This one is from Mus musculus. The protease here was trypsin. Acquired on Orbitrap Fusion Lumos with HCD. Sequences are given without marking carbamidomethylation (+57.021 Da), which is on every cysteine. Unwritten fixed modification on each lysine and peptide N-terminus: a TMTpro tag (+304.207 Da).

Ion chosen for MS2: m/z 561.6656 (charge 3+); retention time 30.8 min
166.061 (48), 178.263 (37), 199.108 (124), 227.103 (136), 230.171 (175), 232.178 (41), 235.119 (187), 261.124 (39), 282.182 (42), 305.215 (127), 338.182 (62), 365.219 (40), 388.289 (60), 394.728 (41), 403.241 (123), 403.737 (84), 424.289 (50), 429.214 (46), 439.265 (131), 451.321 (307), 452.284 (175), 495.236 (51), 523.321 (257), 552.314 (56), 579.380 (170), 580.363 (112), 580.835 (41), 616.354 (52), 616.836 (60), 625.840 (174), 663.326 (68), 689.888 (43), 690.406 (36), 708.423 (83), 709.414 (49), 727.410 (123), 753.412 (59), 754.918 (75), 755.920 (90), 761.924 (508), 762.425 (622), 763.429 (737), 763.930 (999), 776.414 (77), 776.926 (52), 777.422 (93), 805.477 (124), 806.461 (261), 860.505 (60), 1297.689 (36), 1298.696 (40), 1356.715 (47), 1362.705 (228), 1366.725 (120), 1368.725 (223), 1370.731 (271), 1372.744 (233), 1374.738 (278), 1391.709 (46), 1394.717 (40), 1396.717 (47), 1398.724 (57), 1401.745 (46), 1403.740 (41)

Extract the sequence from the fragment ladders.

At charge 3+, a precursor m/z of 561.6656 gives a neutral mass of 1681.975 Da.

y-ion series, C-terminus onward, starting at 19.018 (water plus a proton):
y1 451.321: +432.303 = K(+304.21)
y2 580.363: +129.042 = E
y3 709.414: +129.051 = E
y4 806.461: +97.047 = P
Last y ion to whole peptide (MH+): 876.52 = residues not identified by this step

b series read N-terminus first; origin at a proton (1.007):
b1 452.284: +451.277 = F with the terminal +304.21
b2 523.321: +71.037 = A

Given the precursor mass, the b ion at 523.321 and the y ion at 806.461 break bonds that are 354.21 apart: residues not identified by this step

The steps fix FA{354.21}PEEK, where a mass stands for residues that they leave open.

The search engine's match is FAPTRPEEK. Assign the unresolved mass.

354.21 = PTR (calculated 354.202)
Total: 1681.965 Da calculated, 1681.975 Da from the precursor.

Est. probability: 99%
Explained peaks: 451.321 = y1, 580.363 = y2, 709.414 = y3, 806.461 = y4, 403.737 = y4 2+, 580.835 = y7 2+, 616.354 = y8 2+, 452.284 = b1, 523.321 = b2, 439.265 = b5 2+, 552.314 = b7 2+, 616.836 = b8 2+, 394.728 = y4-H2O 2+, 860.505 = b5-NH3, 424.289 = a1, 305.215 = tag ion